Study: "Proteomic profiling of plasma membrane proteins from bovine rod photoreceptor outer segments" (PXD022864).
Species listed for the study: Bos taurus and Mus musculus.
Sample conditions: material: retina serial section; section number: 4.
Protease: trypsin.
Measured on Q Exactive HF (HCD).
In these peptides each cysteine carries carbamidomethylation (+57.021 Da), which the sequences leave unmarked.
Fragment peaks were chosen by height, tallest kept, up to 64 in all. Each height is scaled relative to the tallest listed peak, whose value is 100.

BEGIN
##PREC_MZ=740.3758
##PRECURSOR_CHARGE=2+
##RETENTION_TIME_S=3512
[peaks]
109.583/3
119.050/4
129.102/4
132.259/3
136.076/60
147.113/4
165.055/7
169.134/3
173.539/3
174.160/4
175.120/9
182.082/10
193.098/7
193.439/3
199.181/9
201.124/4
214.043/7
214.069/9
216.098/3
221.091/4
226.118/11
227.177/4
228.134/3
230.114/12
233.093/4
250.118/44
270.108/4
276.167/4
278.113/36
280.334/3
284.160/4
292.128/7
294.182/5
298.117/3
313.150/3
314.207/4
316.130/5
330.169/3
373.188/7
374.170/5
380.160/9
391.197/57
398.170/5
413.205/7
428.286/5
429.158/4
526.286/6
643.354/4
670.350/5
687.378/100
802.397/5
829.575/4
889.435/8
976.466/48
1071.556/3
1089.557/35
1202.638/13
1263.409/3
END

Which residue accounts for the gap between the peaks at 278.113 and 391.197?
It works out to 113.084, which fits leucine or isoleucine (L/I) (residue mass 113.084).

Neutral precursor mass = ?
The value is 1478.737 Da, the product of (m/z − 1.00728) and 2.

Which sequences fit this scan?
NYLISSDPTNLSR, very strong

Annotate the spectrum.
687.378,y(6)
136.076,immonium Y
391.197,b(3)
976.466,y(9)
250.118,a(2)
278.113,b(2)
1089.557,y(10)
1202.638,y(11)
175.120,y(1)
199.181,internal LI-CO
889.435,y(8)
373.188,b(3)-H2O
802.397,y(7)
374.170,b(3)-NH3
670.350,y(6)-NH3
201.124,internal IS
227.177,internal LI
314.207,internal LIS
313.150,internal PTN
228.134,internal NL
216.098,internal TN

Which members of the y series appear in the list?
y1, y6, y7, y8, y9, y10 and y11.

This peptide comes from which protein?
Tubby-related protein 1 (Tulp1, Q9Z273, Mus musculus), residues 350 to 362; the same sequence is also encoded elsewhere (other genes: 1).

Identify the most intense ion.
m/z 687.378 = y(6); the last 6 residues (PTNLSR), charge 1+.